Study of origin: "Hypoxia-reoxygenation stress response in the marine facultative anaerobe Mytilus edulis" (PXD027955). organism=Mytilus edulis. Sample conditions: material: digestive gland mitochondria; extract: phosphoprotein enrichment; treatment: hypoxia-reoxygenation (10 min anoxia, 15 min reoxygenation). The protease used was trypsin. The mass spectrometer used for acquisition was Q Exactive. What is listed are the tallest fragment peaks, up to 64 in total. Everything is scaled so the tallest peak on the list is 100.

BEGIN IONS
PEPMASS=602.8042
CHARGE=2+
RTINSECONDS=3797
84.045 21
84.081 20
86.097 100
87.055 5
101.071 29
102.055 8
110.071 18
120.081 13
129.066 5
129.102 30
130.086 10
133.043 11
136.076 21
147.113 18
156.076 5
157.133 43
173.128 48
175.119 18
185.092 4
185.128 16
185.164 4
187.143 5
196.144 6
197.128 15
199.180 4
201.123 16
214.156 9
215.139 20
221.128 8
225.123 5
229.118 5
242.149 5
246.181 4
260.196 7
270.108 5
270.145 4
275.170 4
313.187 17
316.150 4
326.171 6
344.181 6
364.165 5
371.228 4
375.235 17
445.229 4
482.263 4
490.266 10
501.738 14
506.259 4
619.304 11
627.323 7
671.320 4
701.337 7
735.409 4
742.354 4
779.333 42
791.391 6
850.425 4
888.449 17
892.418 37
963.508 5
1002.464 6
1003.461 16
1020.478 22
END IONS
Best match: AIQIC[Carbamidomethyl]EDSIR (confidence 99%)
Cleavages seen: 7 of 9
Neutral mass: 1203.594 Da
Order not fixed by the main ion series: A1-I2, S8-I9
Peak annotations:
- 84.045: E-H2O immonium
- 86.097: L/I immonium
- 101.071: Q immonium
- 102.055: E immonium
- 133.043: C(cam) immonium
- 157.133: a2
- 173.128: int. SI-CO
- 175.119: y1
- 185.128: b2
- 201.123: int. SI
- 214.156: int. IQ-CO
- 242.149: int. IQ
- 313.187: b3
- 316.150: int. DSI
- 375.235: y3
- 490.266: y4
- 501.738: y8-H2O++
- 619.304: y5
- 779.333: y6
- 892.418: y7
- 1002.464: y8-H2O
- 1020.478: y8